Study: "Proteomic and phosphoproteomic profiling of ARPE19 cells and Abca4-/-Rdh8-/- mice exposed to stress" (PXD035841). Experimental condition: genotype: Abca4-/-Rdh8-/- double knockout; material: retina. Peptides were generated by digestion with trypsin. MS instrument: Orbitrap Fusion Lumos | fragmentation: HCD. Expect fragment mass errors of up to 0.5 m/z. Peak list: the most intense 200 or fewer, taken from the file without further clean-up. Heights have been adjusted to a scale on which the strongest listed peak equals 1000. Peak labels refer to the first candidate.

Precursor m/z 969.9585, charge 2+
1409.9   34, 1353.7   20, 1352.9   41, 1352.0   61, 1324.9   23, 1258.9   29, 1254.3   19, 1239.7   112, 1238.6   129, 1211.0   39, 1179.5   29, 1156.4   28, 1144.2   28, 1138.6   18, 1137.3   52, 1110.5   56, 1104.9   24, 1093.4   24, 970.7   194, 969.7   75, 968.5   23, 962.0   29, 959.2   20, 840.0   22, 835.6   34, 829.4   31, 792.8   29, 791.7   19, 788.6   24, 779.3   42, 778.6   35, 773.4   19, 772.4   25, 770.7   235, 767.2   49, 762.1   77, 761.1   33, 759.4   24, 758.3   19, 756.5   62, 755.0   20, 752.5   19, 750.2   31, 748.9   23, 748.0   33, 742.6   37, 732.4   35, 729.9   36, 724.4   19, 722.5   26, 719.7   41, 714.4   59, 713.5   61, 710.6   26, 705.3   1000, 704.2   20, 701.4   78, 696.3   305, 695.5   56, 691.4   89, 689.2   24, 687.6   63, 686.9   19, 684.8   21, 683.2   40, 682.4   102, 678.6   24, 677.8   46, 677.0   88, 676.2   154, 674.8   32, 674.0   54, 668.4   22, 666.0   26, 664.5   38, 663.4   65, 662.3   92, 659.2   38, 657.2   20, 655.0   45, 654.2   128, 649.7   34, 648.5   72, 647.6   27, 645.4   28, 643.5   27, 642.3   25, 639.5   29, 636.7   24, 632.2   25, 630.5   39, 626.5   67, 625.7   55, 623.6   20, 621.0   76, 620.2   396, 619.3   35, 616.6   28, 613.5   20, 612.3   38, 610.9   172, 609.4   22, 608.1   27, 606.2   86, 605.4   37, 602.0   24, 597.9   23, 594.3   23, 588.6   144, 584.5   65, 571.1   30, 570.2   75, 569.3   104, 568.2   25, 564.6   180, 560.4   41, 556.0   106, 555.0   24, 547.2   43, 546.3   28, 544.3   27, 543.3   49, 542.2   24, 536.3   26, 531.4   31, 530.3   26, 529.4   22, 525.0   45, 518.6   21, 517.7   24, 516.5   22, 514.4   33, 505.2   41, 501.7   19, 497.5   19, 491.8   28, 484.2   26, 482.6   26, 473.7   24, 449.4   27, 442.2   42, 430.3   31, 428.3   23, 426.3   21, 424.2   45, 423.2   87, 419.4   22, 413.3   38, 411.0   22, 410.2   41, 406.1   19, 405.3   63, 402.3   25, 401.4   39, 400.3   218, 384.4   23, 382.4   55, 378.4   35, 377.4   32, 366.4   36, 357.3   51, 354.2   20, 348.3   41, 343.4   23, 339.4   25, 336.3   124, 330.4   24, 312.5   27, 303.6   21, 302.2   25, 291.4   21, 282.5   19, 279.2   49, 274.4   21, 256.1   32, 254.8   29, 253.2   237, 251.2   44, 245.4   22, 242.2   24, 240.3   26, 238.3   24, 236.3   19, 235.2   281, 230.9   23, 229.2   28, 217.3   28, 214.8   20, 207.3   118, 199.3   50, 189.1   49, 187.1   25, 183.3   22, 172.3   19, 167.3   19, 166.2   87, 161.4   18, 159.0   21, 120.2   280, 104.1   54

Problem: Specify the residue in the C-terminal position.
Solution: Phenylalanine [F].

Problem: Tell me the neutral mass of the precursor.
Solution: Applying (m/z − 1.00728) × 2 yields 1937.902 Da.

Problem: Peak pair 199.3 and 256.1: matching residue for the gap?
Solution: The separation is 56.8, consistent with glycine (G) at residue mass 57.0.

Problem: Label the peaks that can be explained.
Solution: 166.2 (y(1)), 253.2 (y(2)), 400.3 (y(3)), 531.4 (y(4)), 588.6 (y(5)), 701.4 (y(6)), 829.4 (y(7)), 199.3 (b(2)), 256.1 (b(3)), 357.3 (b(4)), 543.3 (b(5)), 630.5 (b(6)), 556.0 (b(10)^2), 1238.6 (b(11)), 620.2 (b(11)^2), 705.3 (b(13)^2), 770.7 (b(14)^2), 235.2 (y(2)-H2O), 238.3 (b(3)-H2O), 612.3 (b(6)-H2O), 104.1 (immonium M), 120.2 (immonium F), 401.4 (y(3) 13C), 613.5 (b(6)-H2O 13C), 1239.7 (b(11) 13C)

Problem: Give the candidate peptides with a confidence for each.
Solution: TPGTWSHITEQIGMFSF (99%)